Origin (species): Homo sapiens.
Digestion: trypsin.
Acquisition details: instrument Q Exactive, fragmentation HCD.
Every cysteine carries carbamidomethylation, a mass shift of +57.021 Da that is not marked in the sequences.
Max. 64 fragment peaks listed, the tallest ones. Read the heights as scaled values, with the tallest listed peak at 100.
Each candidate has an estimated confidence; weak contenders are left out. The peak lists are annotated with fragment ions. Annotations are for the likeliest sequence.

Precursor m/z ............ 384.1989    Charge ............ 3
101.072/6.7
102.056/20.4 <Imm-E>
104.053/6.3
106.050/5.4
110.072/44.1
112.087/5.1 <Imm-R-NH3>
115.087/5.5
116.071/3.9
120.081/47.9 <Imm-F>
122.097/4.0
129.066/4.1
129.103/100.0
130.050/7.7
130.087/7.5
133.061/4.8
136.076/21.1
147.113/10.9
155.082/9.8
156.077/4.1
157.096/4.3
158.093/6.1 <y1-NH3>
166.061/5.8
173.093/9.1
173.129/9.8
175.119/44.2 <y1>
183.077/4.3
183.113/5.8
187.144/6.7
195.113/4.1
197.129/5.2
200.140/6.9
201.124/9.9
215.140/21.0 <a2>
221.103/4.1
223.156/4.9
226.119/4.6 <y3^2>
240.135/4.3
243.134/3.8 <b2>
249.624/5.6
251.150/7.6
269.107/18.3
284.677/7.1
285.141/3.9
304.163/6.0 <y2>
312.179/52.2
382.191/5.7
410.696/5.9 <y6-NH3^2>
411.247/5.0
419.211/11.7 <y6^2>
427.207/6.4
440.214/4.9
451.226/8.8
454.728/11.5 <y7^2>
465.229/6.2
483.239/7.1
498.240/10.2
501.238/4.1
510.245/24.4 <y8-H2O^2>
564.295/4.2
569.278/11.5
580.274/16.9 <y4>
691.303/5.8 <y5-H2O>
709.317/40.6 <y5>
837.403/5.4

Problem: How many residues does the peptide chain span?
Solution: The peptide has 9 residues.

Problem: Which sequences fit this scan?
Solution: LEAKEEFER [secure]

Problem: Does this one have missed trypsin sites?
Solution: The enzyme failed to cut after K4, giving a count of 1.

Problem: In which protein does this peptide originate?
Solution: Myosin-10 (MYH10, P35580), residues 1496 to 1504.